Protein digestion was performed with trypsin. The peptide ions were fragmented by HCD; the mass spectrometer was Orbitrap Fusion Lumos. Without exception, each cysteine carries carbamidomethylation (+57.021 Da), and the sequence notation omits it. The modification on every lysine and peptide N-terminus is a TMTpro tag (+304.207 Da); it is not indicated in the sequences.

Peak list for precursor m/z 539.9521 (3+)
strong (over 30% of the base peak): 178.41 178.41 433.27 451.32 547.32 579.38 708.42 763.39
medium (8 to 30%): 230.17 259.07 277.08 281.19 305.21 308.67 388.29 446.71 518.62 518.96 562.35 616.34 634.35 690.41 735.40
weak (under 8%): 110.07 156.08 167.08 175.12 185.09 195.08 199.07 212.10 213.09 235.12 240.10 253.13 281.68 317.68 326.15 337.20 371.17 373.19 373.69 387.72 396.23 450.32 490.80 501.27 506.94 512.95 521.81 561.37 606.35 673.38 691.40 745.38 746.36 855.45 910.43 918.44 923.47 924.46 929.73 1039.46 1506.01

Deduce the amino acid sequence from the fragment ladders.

The uncharged mass of the precursor at m/z 539.9521 (3+) is 1616.834 Da.

y series (read from the C-terminus; start 19.018, water plus a proton):
y1 451.32: +432.30 = K(+304.21)
y2 579.38: +128.06 = Q
y3 708.42: +129.04 = E
y4 855.45: +147.03 = M(+15.99)
The last y ion falls 762.39 short of MH+, which corresponds to a gap, left open

b ladder, starting at 1.007 for a proton, read from the N-terminus:
b1 433.27: +432.26 = Q with the terminal +304.21
b2 547.32: +114.05 = N
b3 634.35: +87.03 = S
b4 763.39: +129.04 = E
b5 910.43: +147.04 = M(+15.99)
b6 1039.46: +129.03 = E
Delta mass, final b ion to full peptide (MH+ minus water): 560.37 = a gap that fits K(+304.21) + Q (order open)

The sequence assigned to this spectrum is QNSEM(+15.99)EQK, and its computed mass is 1616.833 Da.

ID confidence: 99%
Fragment annotation:
m/z 451.32: y1
m/z 763.39: b4
m/z 547.32: b2
m/z 579.38: y2
m/z 433.27: b1
m/z 708.42: y3
m/z 634.35: b3
m/z 305.21: whole tag
m/z 562.35: y2-17
m/z 690.41: y3-18
m/z 735.40: a4
m/z 277.08: int. EM(+15.99)
m/z 616.34: b3-18
m/z 259.07: int. EM(+15.99)-18
m/z 518.96: prec-64(3+)+i
m/z 518.62: prec-64(3+)
m/z 745.38: b4-18
m/z 746.36: b4-17
m/z 855.45: y4
m/z 281.68: y2-17(2+)
m/z 606.35: a3
m/z 561.37: y2-18
m/z 910.43: b5
m/z 1039.46: b6